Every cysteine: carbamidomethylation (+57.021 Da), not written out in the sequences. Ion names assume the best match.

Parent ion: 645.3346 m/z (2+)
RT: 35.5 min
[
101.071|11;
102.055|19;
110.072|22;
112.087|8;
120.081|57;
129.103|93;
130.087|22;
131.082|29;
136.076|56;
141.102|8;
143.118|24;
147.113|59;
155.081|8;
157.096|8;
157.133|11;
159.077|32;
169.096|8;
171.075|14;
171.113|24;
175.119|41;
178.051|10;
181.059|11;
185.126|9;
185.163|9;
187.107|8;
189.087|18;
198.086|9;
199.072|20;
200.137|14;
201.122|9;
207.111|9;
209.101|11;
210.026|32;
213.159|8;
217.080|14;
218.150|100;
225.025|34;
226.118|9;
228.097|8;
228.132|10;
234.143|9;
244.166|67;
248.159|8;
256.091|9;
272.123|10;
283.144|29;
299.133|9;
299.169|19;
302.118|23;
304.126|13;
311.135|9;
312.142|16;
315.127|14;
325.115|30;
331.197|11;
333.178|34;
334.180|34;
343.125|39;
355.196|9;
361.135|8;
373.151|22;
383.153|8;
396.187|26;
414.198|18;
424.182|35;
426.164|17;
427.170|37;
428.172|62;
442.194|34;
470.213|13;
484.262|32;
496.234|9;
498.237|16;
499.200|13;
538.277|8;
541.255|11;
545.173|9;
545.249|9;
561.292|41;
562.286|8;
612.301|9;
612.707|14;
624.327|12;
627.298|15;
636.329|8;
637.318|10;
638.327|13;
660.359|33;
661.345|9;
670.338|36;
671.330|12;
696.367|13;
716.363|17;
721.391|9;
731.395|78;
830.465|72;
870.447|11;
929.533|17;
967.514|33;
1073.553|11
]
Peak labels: 147.113: y1 +K, 244.166: y2 +P, 561.292: y5 +STE, 660.359: y6 +V, 731.395: y7 +A, 830.465: y8 +V, 929.533: y9 +V, 217.080: b2 +ES, 361.135: b4 +GS, 129.103: y1-H2O, 130.087: y1-NH3, 355.196: y3-H2O, 199.072: b2-H2O, 256.091: b3-H2O, 343.125: b4-H2O, 442.194: b5-H2O, 612.301: b7-H2O, 102.055: a1, 189.087: a2, 636.329: parent-H2O++
Rank 1: ESGSVVAVSTEPK
Estimated confidence: 0.99
Other contenders: none close
Mods: none
Chemical formula: C54H92N14O22
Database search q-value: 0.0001
Protein's organism: Ectocarpus siliculosus
Observed mass: 1288.655 Da

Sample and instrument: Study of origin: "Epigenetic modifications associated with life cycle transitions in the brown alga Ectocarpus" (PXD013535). Sample organism: Ectocarpus siliculosus. Proteolytic enzyme: trypsin. Data were collected with HCD fragmentation on Q Exactive HF-X.